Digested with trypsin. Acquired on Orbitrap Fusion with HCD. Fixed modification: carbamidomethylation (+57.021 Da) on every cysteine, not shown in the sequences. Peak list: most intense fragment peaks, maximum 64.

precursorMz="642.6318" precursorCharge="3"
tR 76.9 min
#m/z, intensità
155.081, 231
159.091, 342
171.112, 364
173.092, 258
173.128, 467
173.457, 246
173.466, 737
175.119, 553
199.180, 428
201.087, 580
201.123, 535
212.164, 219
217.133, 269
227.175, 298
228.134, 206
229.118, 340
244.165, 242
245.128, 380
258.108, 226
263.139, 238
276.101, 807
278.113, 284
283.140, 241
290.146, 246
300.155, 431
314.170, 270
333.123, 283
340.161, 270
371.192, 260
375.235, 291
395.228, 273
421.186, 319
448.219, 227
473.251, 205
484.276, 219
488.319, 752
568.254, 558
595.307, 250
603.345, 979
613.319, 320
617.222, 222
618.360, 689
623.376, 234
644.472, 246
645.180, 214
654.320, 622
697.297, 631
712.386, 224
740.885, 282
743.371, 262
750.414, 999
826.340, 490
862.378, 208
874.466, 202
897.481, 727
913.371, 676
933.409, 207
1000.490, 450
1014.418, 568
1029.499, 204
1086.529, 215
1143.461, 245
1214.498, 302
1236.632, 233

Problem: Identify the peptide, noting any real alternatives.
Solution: EALVEAVAETSEEFMDR
Match probability: 0.99

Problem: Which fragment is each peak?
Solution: 175.119 is y1+, 290.146 is y2+, 421.186 is y3+, 568.254 is y4+, 697.297 is y5+, 826.340 is y6+, 913.371 is y7+, 1014.418 is y8+, 1143.461 is y9+, 1214.498 is y10+, 201.087 is b2+, 314.170 is b3+, 613.319 is b6+, 712.386 is b7+, 395.228 is b4-H2O+, 595.307 is b6-H2O+, 173.092 is a2+, 300.155 is internal VEA, 371.192 is internal EAVA
Further peaks fit a co-eluting peptide: VAYNPFGPGQFFDLSIR/3 at m/z 643.33, with 171.112 is b2+, 375.235 is y3+, 448.219 is b4+, 488.319 is y4+, 603.345 is y5+, 750.414 is y6+, 897.481 is y7+, 1236.632 is y11+